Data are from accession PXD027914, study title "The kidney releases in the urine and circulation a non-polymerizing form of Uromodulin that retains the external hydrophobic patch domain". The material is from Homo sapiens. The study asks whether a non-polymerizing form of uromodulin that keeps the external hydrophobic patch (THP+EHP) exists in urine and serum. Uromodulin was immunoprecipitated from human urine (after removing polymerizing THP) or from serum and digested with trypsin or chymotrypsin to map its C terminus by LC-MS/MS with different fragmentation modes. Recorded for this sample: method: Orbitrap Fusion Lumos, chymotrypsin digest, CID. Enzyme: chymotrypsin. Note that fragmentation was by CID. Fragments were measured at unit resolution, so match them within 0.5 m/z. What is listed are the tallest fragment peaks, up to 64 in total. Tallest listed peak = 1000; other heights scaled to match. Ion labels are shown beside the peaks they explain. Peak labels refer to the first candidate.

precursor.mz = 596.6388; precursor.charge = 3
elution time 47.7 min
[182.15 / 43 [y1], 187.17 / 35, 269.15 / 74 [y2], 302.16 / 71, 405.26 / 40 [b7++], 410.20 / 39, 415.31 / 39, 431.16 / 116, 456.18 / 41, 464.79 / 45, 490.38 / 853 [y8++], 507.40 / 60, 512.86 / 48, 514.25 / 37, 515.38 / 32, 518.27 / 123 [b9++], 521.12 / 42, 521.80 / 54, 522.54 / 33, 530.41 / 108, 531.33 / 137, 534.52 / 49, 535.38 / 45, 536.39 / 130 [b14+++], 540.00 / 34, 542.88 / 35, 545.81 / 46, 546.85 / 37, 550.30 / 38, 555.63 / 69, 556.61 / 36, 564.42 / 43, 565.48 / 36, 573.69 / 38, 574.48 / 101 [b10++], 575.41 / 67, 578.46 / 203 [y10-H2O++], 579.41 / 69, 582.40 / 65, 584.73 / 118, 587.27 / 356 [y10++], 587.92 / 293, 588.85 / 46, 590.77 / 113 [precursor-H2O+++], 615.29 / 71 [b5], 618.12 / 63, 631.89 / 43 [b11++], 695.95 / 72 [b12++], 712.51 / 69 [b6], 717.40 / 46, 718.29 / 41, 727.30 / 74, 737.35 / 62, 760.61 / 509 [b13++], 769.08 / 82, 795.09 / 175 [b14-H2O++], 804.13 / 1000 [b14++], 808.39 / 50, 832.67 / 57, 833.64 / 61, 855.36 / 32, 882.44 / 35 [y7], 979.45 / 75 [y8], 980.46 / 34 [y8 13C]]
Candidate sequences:
1) VERVMPPPKLDQESY (confidence 99%)
Modifications: none | Calculated mass: 1786.8924 Da | Error: +1.2 ppm | Matched intensity: 61% | Source protein: Cadherin-16 (CDH16, O75309) | Species: Homo sapiens | Observed mass: 1786.895 Da